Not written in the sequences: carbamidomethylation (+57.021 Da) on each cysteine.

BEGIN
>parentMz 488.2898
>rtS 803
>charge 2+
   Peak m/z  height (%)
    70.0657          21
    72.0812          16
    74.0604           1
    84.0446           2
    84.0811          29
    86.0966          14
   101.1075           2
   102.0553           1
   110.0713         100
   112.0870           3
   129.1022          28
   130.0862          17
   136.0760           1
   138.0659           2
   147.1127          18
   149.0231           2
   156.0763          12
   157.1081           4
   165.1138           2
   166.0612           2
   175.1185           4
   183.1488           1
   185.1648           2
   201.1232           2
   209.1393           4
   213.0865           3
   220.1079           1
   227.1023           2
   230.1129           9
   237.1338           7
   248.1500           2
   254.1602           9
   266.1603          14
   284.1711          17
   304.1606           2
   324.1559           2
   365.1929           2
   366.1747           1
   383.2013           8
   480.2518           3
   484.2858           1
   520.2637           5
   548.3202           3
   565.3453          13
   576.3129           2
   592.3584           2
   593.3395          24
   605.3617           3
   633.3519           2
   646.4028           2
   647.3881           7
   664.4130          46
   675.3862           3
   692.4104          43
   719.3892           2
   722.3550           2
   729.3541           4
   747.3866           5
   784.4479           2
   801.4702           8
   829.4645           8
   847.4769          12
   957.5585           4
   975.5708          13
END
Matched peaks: {"110.0713": "Imm-H", "664.4130": "a6", "692.4104": "b6", "84.0811": "Imm-K-NH3", "129.1022": "y1-H2O", "593.3395": "b5", "70.0657": "Imm-P", "147.1127": "y1", "130.0862": "y1-NH3", "284.1711": "y2", "72.0812": "Imm-V", "266.1603": "y2-H2O", "86.0966": "Imm-L/I", "975.5708": "precursor", "565.3453": "a5", "254.1602": "b2", "829.4645": "b7", "383.2013": "b3", "801.4702": "a7", "237.1338": "b2-NH3", "112.0870": "Imm-R-NH3", "675.3862": "b6-NH3", "480.2518": "b4", "84.0446": "Imm-E-H2O", "101.1075": "Imm-K", "365.1929": "b3-H2O", "324.1559": "int PEP", "576.3129": "b5-NH3", "227.1023": "int PE", "366.1747": "b3-NH3", "102.0553": "Imm-E"}
Rank 1: RPEPIVHK, probability 99%
Calculated monoisotopic mass: 974.5661 Da
Precursor mass error: -1.1 ppm
Share of listed intensity explained: 80%
Bonds covered: 6 of 7
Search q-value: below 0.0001
Source protein: SH3_10 domain-containing protein (A0A5K4F489)
Protein's organism: Schistosoma mansoni

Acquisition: The sample was sourced from Schistosoma mansoni. Sample details: material: male head; time: adult, 45 days after mouse infection; sex: male. Enzyme used for proteolysis: trypsin.